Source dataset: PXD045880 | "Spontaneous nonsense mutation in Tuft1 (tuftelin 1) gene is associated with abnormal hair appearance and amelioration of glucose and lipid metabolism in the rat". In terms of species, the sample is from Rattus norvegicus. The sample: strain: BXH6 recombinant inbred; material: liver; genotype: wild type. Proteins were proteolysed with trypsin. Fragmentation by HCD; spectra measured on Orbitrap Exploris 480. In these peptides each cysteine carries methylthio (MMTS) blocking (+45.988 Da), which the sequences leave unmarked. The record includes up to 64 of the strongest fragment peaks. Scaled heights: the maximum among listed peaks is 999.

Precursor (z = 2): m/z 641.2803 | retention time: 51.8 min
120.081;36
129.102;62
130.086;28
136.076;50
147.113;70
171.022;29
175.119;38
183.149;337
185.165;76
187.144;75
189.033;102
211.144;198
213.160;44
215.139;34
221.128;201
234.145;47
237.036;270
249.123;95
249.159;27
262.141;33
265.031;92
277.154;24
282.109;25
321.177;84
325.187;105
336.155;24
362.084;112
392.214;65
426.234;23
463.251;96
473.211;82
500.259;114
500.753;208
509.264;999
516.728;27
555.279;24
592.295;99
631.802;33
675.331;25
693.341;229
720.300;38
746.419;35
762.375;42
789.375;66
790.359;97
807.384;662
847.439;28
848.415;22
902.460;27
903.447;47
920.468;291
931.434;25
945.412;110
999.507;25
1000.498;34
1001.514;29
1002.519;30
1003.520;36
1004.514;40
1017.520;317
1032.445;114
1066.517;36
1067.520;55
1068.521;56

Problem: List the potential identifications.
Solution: DCPLNTEAASSK (confidence 0.99)

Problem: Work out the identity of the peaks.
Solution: 509.26 (y10^2+), 807.38 (y8), 183.15 (int PL-CO), 1017.52 (y10), 920.47 (y9), 237.04 (a2), 693.34 (y7), 500.75 (y10-NH3^2+), 211.14 (int PL), 500.26 (y10-H2O^2+), 362.08 (b3), 325.19 (int PLN), 592.30 (y6), 790.36 (y8-NH3), 463.25 (y5), 265.03 (b2), 321.18 (y3), 147.11 (y1), 789.38 (y8-H2O), 392.21 (y4), 129.10 (y1-H2O), 234.15 (y2), 903.45 (y9-NH3), 1000.50 (y10-NH3), 130.09 (y1-NH3), 902.46 (y9-H2O), 999.51 (y10-H2O), 675.33 (y7-H2O), 555.28 (int PLNTE), 426.23 (int PLNT)
Likely interfering peptide: TFSPQDLDDDK (2+), giving 249.12 (b2), 262.14 (y2), 336.16 (b3), 720.30 (y6), 945.41 (y8), 1032.45 (y9)